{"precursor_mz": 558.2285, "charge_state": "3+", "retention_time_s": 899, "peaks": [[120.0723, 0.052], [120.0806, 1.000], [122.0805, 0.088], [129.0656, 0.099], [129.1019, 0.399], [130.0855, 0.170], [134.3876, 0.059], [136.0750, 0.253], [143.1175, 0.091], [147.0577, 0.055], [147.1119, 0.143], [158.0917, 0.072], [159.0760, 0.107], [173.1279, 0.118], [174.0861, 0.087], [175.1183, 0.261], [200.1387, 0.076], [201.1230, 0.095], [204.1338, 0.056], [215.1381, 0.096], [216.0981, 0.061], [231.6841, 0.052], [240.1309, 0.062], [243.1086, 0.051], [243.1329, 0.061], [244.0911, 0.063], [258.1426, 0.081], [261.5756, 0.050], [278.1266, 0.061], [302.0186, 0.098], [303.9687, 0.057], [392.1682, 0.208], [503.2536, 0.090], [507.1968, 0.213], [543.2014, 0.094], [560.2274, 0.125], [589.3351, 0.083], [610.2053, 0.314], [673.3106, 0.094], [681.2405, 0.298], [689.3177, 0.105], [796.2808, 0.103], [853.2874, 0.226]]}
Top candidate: NSDKDIFGDACDNCR (very high, 99%)
Monoisotopic mass: 1671.6617 Da | Precursor error: +1.2 ppm | Share of listed intensity explained: 52% | Bonds covered: 9 of 14 | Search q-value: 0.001 | Protein match: Thrombospondin-4 (Thbs4, Q9Z1T2) | Position in protein: 535-549 | Protein's organism: Mus musculus | Observed mass: 1671.664 Da | Residues the ladder does not order: N1-D5, G8-D9
Explained peaks: [(175.1183, "y1"), (278.1266, "y2"), (392.1682, "y3"), (507.1968, "y4"), (610.2053, "y5"), (681.2405, "y6"), (853.2874, "y8"), (560.2274, "b5"), (673.3106, "b6"), (158.0917, "y1-NH3"), (543.2014, "b5-NH3"), (174.0861, "a2"), (244.0911, "internal GDA"), (120.0806, "Imm-F")]

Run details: Sample organism: Mus musculus. Digestion protease: trypsin. Spectra were recorded on Q Exactive using HCD fragmentation.